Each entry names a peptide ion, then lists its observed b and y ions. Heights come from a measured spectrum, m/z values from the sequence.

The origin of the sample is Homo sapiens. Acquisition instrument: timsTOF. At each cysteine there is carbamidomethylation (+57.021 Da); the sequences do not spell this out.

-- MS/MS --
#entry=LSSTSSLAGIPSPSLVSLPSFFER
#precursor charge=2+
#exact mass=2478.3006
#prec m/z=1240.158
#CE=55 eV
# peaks
304.162 : 0.873 "y2",
451.230 : 0.082 "y3",
476.235 : 0.527 "b5",
563.267 : 0.473 "b6",
676.351 : 0.609 "b7",
685.330 : 0.100 "y5",
747.388 : 0.882 "b8",
782.383 : 1.000 "y6",
804.410 : 0.573 "b9",
917.494 : 0.545 "b10",
982.499 : 0.464 "y8",
1014.547 : 0.482 "b11",
1081.568 : 0.091 "y9",
1398.747 : 0.391 "b15",
1562.821 : 0.300 "y14"

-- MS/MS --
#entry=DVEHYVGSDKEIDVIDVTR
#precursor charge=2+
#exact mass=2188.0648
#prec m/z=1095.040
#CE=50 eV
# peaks
375.235 : 0.586 "y3",
481.204 : 0.672 "b4",
644.267 : 0.302 "b5",
702.414 : 0.207 "y6",
743.336 : 0.509 "b6",
800.357 : 0.405 "b7",
930.525 : 0.396 "y8",
1187.663 : 1.000 "y10",
1545.812 : 0.535 "y14"

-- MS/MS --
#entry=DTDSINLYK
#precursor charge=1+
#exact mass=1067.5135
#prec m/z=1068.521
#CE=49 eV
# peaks
537.303 : 0.179 "y4",
646.268 : 0.442 "b6",
650.387 : 0.378 "y5",
737.419 : 0.218 "y6",
759.352 : 1.000 "b7",
922.415 : 0.340 "b8",
953.494 : 0.231 "y8"

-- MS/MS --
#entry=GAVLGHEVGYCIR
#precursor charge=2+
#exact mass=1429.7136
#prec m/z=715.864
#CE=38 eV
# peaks
341.218 : 0.245 "b4",
398.240 : 0.230 "b5",
448.234 : 0.430 "y3",
535.299 : 0.505 "b6",
664.341 : 0.500 "b7",
668.318 : 1.000 "y5",
763.410 : 0.145 "b8",
767.387 : 0.360 "y6",
820.431 : 0.110 "b9",
896.429 : 0.115 "y7",
983.495 : 0.130 "b10",
1033.488 : 0.045 "y8",
1090.510 : 0.255 "y9",
1203.594 : 0.185 "y10",
1256.609 : 0.410 "b12"

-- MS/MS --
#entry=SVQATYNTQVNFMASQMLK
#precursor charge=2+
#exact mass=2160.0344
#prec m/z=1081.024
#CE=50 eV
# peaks
315.166 : 0.513 "b3",
386.203 : 0.734 "b4",
391.237 : 1.000 "y3",
487.251 : 0.381 "b5",
606.328 : 0.345 "y5",
650.314 : 0.283 "b6",
677.365 : 0.991 "y6",
764.357 : 0.442 "b7",
1069.517 : 0.327 "y9",
1397.692 : 0.089 "y12"

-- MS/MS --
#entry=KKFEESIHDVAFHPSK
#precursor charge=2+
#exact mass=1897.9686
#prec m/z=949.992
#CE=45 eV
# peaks
331.198 : 1.000 "y3",
404.266 : 0.553 "b3",
468.257 : 0.553 "y4",
615.325 : 0.741 "y5",
662.351 : 0.741 "b5",
686.362 : 0.588 "y6",
749.383 : 0.259 "b6",
1037.516 : 0.318 "y9",
1114.553 : 0.588 "b9",
1150.600 : 0.518 "y10",
1495.718 : 0.247 "y13"

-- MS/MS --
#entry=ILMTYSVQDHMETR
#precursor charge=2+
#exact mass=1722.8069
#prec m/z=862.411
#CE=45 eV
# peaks
405.209 : 0.568 "y3",
459.264 : 1.000 "b4",
536.250 : 0.688 "y4",
673.309 : 0.704 "y5",
709.359 : 0.176 "b6",
788.336 : 0.080 "y6",
916.394 : 0.816 "y7",
1015.463 : 0.752 "y8",
1102.495 : 0.376 "y9",
1265.558 : 0.552 "y10",
1366.606 : 0.072 "y11",
1497.646 : 0.520 "y12"

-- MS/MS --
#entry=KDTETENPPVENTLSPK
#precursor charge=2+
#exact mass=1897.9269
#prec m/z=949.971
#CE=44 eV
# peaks
331.198 : 0.475 "y3",
474.219 : 0.913 "b4",
575.267 : 0.650 "b5",
704.310 : 1.000 "b6",
818.353 : 0.462 "b7",
1081.589 : 0.750 "y10"

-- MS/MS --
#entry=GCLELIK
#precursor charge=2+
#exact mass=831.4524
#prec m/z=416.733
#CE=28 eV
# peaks
260.197 : 0.938 "y2",
331.143 : 0.745 "b3",
373.281 : 0.833 "y3",
502.324 : 1.000 "y4",
573.270 : 0.391 "b5",
615.408 : 0.658 "y5",
775.438 : 0.441 "y6"

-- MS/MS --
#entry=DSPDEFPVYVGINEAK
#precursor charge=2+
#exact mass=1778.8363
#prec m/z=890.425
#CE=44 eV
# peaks
461.235 : 0.178 "y4",
544.189 : 0.830 "b5",
574.320 : 0.196 "y5",
631.341 : 1.000 "y6",
691.257 : 0.315 "b6",
730.409 : 0.522 "y7",
788.310 : 0.137 "b7",
887.378 : 0.170 "b8",
893.473 : 0.855 "y8",
992.541 : 0.100 "y9",
1050.442 : 0.093 "b9",
1089.594 : 0.256 "y10",
1149.510 : 0.263 "b10",
1206.531 : 0.196 "b11",
1236.662 : 0.270 "y11",
1365.705 : 0.352 "y12",
1577.785 : 0.441 "y14"

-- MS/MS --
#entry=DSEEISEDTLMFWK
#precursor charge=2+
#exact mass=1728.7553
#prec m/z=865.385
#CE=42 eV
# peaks
333.192 : 0.556 "y2",
461.151 : 0.543 "b4",
480.261 : 0.284 "y3",
574.235 : 1.000 "b5",
611.301 : 0.494 "y4",
724.385 : 0.395 "y5",
1119.469 : 0.679 "b10",
1156.534 : 0.691 "y9",
1269.618 : 0.617 "y10",
1398.661 : 0.185 "y11"

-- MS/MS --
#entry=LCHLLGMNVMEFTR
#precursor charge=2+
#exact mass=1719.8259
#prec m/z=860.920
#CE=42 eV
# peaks
411.181 : 0.567 "b3",
524.265 : 1.000 "b4",
637.349 : 0.990 "b5",
683.318 : 0.464 "y5",
825.411 : 0.639 "b7",
1038.522 : 0.660 "b9",
1084.491 : 0.309 "y9",
1197.575 : 0.629 "y10",
1310.660 : 0.567 "y11"